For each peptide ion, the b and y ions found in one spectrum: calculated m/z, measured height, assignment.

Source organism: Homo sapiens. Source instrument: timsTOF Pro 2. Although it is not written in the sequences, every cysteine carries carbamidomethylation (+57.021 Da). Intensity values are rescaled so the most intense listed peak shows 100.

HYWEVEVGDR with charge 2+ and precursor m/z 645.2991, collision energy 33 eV
290.146 60 y2
301.130 100 b2
446.236 37 y4
487.209 18 b3
575.278 88 y5
616.251 37 b4
674.347 37 y6
715.320 34 b5
803.389 18 y7
844.362 15 b6
943.431 96 b7
989.469 43 y8
1115.479 34 b9
1152.532 49 y9

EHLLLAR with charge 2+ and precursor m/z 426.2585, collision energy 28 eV
246.156 24 y2
267.109 32 b2
359.240 36 y3
380.193 7 b3
472.324 88 y4
493.277 8 b4
585.408 100 y5
722.467 11 y6

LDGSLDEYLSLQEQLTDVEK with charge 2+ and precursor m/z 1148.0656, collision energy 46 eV
276.155 100 y2
704.383 24 y6
893.389 20 b8
1006.473 22 b9
1089.542 48 y9

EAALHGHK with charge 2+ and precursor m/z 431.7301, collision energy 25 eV
284.172 22 y2
341.193 100 y3
478.252 24 y4
591.336 59 y5
662.373 24 y6
716.347 49 b7
733.410 88 y7

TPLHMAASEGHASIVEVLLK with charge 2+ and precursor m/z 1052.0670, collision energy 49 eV
260.197 44 y2
373.281 21 y3
449.251 100 b4
472.349 87 y4
580.291 50 b5
601.392 40 y5
651.328 52 b6
700.460 25 y6
722.365 44 b7
900.576 23 y8
938.440 19 b9
971.614 42 y9
995.461 25 b10

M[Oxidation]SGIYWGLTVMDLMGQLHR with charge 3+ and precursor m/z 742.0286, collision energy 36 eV
550.771 72 y9^2
610.342 31 y5
650.829 49 y11^2
741.382 100 y6
828.921 50 y14^2
924.428 17 b8
969.493 62 y8
1100.534 29 y9
1199.602 33 y10

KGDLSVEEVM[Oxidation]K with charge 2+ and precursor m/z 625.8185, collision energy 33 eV
294.148 52 y2
301.151 61 b3
393.217 72 y3
414.235 74 b4
501.267 67 b5
522.259 69 y4
600.335 57 b6
651.302 18 y5
729.378 67 b7
750.370 18 y6
837.402 54 y7
858.420 36 b8
957.489 64 b9
1104.524 16 b10
1122.535 100 y10

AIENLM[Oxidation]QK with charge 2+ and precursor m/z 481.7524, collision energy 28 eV
275.171 56 y2
314.171 60 b3
422.207 100 y3
535.291 87 y4
541.298 57 b5
649.334 84 y5
688.333 59 b6
778.376 16 y6
891.460 16 y7

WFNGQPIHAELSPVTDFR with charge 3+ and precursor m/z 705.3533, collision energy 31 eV
322.187 18 y2
334.155 48 b2
367.695 24 y6^2
411.211 9 y7^2
437.214 15 y3
448.198 26 b3
467.753 19 y8^2
490.741 16 b8^2
505.219 23 b4
526.259 21 b9^2
538.262 9 y4
590.780 24 b10^2
633.278 30 b5
636.323 26 y11^2
637.330 26 y5
647.322 22 b11^2
690.838 16 b12^2
692.865 16 y12^2
730.331 21 b6
734.383 33 y6
741.391 24 y13^2
805.420 22 y14^2
821.415 13 y7
833.931 23 y15^2
839.423 3 b15^2
843.415 16 b7
890.952 100 y16^2
896.936 21 b16^2
934.499 10 y8
964.487 34 y17^2
970.471 17 b17^2
1063.542 8 y9
1134.579 9 y10
1271.638 8 y11
1380.670 9 b12
1481.775 4 y13

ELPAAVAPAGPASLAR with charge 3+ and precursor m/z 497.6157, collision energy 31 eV
411.224 44 b4
420.240 87 y9^2
446.272 90 y4
482.261 39 b5
517.309 36 y5
614.362 20 y6
671.383 90 y7
742.421 43 y8
839.473 100 y9
910.510 62 y10

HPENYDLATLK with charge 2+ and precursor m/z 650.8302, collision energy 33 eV
235.119 100 b2
260.197 47 y2
361.245 80 y3
432.282 64 y4
478.204 42 b4
545.366 93 y5
641.268 76 b5
660.393 75 y6
756.295 22 b6
823.456 20 y7
869.379 56 b7
937.499 42 y8
940.416 53 b8
1041.464 44 b9
1066.542 40 y9
1154.548 67 b10
1163.594 20 y10

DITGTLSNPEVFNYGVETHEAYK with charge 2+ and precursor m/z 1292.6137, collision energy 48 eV
229.118 100 b2
310.176 38 y2
330.166 88 b3
381.213 75 y3
387.187 40 b4
488.235 18 b5
510.256 23 y4
601.319 38 b6
647.315 60 y5
688.351 73 b7
748.362 100 y6
802.394 40 b8
877.405 82 y7
976.473 18 y8
1028.490 48 b10
1033.495 73 y9
1388.669 17 b13